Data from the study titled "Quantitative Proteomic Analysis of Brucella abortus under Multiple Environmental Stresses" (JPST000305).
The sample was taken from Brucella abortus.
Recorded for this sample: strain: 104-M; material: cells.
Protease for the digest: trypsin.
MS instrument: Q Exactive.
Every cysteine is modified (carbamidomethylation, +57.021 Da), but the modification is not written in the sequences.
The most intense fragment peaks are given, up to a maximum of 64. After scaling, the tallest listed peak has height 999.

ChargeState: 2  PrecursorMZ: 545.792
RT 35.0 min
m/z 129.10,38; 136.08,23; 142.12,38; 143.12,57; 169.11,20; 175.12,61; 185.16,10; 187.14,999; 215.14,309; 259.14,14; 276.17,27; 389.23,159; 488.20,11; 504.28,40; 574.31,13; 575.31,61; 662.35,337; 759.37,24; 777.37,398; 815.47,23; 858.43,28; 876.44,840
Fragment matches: y1 +R 175.12 | y2 +T 276.17 | y4 +DI 504.28 | y5 +A 575.31 | y6 +S 662.35 | y7 +D 777.37 | y8 +V 876.44 | b2 +TI 215.14 | y2-NH3 259.14 | y7-H2O 759.37 | y8-H2O 858.43 | a2 187.14
Best hit: TIVDSADITR
How sure: 99%
Mods: none
Bond coverage: 7 of 9
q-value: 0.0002
Organism: Brucella abortus
Measured neutral mass: 1089.569 Da
Order not fixed by the main ion series: T1-I2, D7-I8